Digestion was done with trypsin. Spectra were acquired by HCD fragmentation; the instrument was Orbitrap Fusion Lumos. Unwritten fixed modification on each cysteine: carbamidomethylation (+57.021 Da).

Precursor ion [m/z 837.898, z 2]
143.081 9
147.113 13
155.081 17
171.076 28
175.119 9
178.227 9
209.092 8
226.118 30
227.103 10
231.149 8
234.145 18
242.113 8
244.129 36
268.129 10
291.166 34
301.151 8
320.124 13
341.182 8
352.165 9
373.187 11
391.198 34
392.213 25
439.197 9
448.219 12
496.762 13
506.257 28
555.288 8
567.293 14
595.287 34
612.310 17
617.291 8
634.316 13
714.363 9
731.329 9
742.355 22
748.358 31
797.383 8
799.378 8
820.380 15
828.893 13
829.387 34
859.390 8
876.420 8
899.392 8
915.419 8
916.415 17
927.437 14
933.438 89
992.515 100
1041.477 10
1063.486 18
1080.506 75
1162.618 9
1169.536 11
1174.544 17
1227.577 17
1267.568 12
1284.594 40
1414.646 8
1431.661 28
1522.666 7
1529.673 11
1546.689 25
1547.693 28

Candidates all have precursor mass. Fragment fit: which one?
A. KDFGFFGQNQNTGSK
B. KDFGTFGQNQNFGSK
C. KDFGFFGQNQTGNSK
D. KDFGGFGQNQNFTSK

A, KDFGFFGQNQNTGSK.

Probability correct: 0.99
Annotated peaks: 147.113 is y1 | 234.145 is y2 | 291.166 is y3 | 392.213 is y4 | 506.257 is y5 | 634.316 is y6 | 748.358 is y7 | 876.420 is y8 | 933.438 is y9 | 1080.506 is y10 | 1227.577 is y11 | 1284.594 is y12 | 1431.661 is y13 | 1546.689 is y14 | 244.129 is b2 | 391.198 is b3 | 448.219 is b4 | 595.287 is b5 | 742.355 is b6 | 799.378 is b7 | 927.437 is b8 | 1041.477 is b9 | 1169.536 is b10 | 617.291 is y6-NH3 | 731.329 is y7-NH3 | 859.390 is y8-NH3 | 915.419 is y9-H2O | 916.415 is y9-NH3 | 1063.486 is y10-NH3 | 1267.568 is y12-NH3 | 1414.646 is y13-NH3 | 1529.673 is y14-NH3 | 226.118 is b2-H2O | 227.103 is b2-NH3 | 373.187 is b3-H2O | 567.293 is a5 | 714.363 is a6 | 828.893 is precursor-H2O++ | 829.387 is precursor-NH3++ | 320.124 is internal DFG | 352.165 is internal FGF | 1547.693 is y14 M+1